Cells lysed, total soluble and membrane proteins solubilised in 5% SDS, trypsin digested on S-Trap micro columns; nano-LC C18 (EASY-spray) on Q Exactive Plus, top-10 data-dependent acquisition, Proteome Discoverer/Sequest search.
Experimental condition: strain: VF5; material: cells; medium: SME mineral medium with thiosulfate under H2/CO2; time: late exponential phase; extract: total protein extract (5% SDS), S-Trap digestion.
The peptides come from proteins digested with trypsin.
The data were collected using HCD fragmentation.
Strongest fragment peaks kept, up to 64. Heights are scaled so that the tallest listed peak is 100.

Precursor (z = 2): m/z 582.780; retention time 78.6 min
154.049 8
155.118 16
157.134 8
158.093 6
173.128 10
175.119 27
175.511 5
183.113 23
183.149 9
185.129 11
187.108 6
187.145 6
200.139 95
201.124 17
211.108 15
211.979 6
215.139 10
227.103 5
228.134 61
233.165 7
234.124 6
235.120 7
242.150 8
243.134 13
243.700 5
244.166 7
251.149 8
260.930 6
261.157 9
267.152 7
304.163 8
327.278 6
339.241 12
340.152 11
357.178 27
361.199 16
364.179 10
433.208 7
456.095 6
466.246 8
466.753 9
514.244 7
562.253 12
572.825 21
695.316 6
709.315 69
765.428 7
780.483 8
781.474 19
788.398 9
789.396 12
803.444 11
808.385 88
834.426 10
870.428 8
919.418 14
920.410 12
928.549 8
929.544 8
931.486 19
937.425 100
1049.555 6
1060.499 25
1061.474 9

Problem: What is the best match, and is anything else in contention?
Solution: {"NLEVFEEER": "firm, 99%"}

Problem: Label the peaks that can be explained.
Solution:
158.093 y1-NH3
175.119 y1
200.139 a2
211.108 b2-NH3
215.139 internal-LE-CO
228.134 b2
243.134 internal-LE
304.163 y2
340.152 b3-NH3
357.178 b3
433.208 y3
562.253 y4
709.315 y5
808.385 y6
919.418 y7-H2O
920.410 y7-NH3
937.425 y7